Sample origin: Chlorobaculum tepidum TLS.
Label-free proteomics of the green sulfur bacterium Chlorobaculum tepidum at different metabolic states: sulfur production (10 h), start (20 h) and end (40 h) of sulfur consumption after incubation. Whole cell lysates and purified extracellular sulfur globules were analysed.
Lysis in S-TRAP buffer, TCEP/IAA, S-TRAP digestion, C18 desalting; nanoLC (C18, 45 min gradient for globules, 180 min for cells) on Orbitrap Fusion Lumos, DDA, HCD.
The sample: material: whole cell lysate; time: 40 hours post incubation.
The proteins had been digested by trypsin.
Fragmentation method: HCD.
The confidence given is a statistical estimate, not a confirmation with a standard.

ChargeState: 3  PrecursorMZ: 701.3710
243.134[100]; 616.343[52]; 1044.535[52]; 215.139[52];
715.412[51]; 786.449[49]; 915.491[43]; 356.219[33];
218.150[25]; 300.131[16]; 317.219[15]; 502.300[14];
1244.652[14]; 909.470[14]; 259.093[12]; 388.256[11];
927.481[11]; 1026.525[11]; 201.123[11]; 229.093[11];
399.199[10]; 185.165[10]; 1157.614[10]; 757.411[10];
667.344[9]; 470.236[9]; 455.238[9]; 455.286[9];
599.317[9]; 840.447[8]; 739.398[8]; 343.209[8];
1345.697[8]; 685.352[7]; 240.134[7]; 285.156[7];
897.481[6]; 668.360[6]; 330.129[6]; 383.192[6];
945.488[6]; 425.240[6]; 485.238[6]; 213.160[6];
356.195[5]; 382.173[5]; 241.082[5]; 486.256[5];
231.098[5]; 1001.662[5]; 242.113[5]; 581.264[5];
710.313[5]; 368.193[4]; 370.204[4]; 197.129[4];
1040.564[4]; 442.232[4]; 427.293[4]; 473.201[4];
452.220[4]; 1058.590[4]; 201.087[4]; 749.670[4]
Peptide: LEIVGSSATSIEEAVNNAVAK, probability 0.99
Calculated mass: 2101.0903 Da
Error: +0.4 ppm
Bond coverage: 15 of 20
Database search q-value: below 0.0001
Source protein: Dodecin (CT2229, Q8KAD4)
Location: 9-29
Organism: Chlorobaculum tepidum
Neutral mass: 2101.091 Da
Annotation:
y2: 218.150
y3: 317.219
y4: 388.256
y5: 502.300
y6: 616.343
y7: 715.412
y8: 786.449
y9: 915.491
y10: 1044.535
y11: 1157.614
y12: 1244.652
y13: 1345.697
b2: 243.134
b3: 356.219
b4: 455.286
b8: 757.411
b10: 945.488
y2-NH3: 201.123
y6-NH3: 599.317
y9-H2O: 897.481
y10-H2O: 1026.525
b7-H2O: 668.360
b8-H2O: 739.398
b9-H2O: 840.447
b10-H2O: 927.481
b11-H2O: 1040.564
a2: 215.139
a4: 427.293
int(IV-CO): 185.165
int(EA): 201.087
int(IV): 213.160
int(NN): 229.093
int(EE-CO): 231.098
int(EE-H2O): 241.082
int(EE): 259.093
int(AVN): 285.156
int(NNA): 300.131
int(EEA): 330.129
int(NAVA): 356.195
int(AVNN): 399.199